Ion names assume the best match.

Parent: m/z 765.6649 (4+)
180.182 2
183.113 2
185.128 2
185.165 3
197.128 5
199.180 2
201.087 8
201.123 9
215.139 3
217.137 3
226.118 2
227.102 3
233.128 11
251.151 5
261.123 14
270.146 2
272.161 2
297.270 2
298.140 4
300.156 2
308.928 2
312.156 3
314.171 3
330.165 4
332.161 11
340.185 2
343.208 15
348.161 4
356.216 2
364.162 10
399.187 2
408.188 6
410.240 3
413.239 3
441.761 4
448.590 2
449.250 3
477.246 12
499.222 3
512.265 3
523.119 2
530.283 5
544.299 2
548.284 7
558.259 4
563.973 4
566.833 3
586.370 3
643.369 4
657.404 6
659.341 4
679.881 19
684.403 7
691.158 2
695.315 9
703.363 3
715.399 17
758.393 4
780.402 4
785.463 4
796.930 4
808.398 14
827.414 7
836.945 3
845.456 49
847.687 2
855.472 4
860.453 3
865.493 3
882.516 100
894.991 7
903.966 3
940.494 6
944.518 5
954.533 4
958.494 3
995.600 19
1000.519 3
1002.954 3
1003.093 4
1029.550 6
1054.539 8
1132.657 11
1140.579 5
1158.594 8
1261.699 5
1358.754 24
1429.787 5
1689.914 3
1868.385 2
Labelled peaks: 882.52 y(8); 845.46 y(15)++; 1358.75 y(12); 995.60 y(9); 679.88 y(12)++; 715.40 y(13)++; 261.12 internal-PY; 477.25 internal-PEHL; 233.13 internal-PY-CO; 1132.66 y(10); 332.16 internal-PYA; 364.16 internal-PEH; 201.12 b(2); 695.32 internal-PYAPEH; 201.09 internal-AE; 1158.59 b(11); 827.41 b(8)-H2O; 894.99 y(16)++; 657.40 y(6); 940.49 b(9)-H2O; 1029.55 b(10); 1140.58 b(11)-H2O; 1261.70 y(11); 1429.79 y(13); 251.15 internal-HL; 530.28 b(5); 197.13 internal-VP; 563.97 y(15)+++; 785.46 y(7); 796.93 y(14)++; 441.76 y(8)++; 643.37 b(6); 758.39 b(7); 558.26 internal-PYAPE; 330.17 internal-SEL; 298.14 internal-APE; 566.83 y(10)++; 586.37 y(5); 312.16 internal-SEL-H2O; 836.95 y(15)-NH3++; 1689.91 y(15); 314.17 internal-IAE; 410.24 internal-LPQA; 865.49 y(8)-NH3; 413.24 internal-AEIV; 227.10 internal-PE; 356.22 internal-ELL; 226.12 internal-PQ; 399.19 b(4)-H2O; 272.16 internal-SIA; 183.11 b(2)-H2O; 185.13 internal-IA; 270.15 b(3)-H2O
Sequence: VTSELLDSIAEIVPYAPEHLPQALNAIR
Confidence in the match: 0.99
Modified residues: none
Elemental formula: C138H223N35O43
Theoretical neutral mass: 3058.6339 Da
Precursor mass error: -1.1 ppm
Bond coverage: 18 of 27
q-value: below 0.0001
Source protein: Acetate kinase (ackA, Q8KC99)
Location: 120-147

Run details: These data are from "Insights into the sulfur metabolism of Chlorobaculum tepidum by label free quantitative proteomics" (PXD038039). Source species: Chlorobaculum tepidum TLS. Sample details: material: whole cell lysate; time: 40 hours post incubation. Proteolysis was carried out with trypsin. The fragmentation method was HCD.